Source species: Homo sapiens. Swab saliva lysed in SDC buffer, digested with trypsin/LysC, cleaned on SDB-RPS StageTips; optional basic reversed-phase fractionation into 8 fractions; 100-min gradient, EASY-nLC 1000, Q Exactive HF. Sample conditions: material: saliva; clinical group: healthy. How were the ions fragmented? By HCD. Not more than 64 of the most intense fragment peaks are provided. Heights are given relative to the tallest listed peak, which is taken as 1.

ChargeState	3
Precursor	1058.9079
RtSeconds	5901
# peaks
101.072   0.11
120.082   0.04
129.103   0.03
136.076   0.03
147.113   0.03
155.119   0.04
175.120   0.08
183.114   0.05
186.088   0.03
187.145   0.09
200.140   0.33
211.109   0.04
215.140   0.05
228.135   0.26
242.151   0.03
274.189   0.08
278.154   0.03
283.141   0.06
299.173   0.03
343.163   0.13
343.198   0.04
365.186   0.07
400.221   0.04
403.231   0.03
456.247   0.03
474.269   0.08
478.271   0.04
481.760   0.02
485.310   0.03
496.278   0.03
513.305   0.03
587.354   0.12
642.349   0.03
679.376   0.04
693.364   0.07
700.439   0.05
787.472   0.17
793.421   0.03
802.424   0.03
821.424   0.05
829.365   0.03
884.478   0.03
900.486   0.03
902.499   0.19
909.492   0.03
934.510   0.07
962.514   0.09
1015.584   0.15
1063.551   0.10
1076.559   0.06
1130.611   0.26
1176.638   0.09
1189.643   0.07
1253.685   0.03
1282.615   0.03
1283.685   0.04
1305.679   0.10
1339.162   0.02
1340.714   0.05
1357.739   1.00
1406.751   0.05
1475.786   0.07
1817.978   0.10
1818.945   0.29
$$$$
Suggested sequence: [Acetyl]-TSKTEITELRRTLQGLEIELQSQLSMK, confident, 99%
Error: +1.7 ppm
Share of listed intensity explained: 41%
Bond coverage: 13 of 26
Species: Homo sapiens
Precursor neutral mass: 3173.702 Da
Order not shown by the fragments: T1-R11, T12-L13, G15-L16, S22-Q23
Peak identities: 1357.74 [b11], 101.07 [imm. Q], 1305.68 [y11], 1063.55 [y9], 1817.98 [y16], 1176.64 [y10], 1475.79 [y13], 934.51 [y8], 693.36 [y6], 365.19 [y3], 1340.71 [b11-NH3], 821.42 [y7], 679.38 [b11++], 400.22 [internal-TLQG], 478.27 [y4], 343.20 [internal-TLQ], 147.11 [y1], 793.42 [y14-H2O++], 278.15 [y2], 900.49 [y16-H2O++], 802.42 [y14++], 299.17 [internal-LQG], 909.49 [y16++], 129.10 [y1-H2O]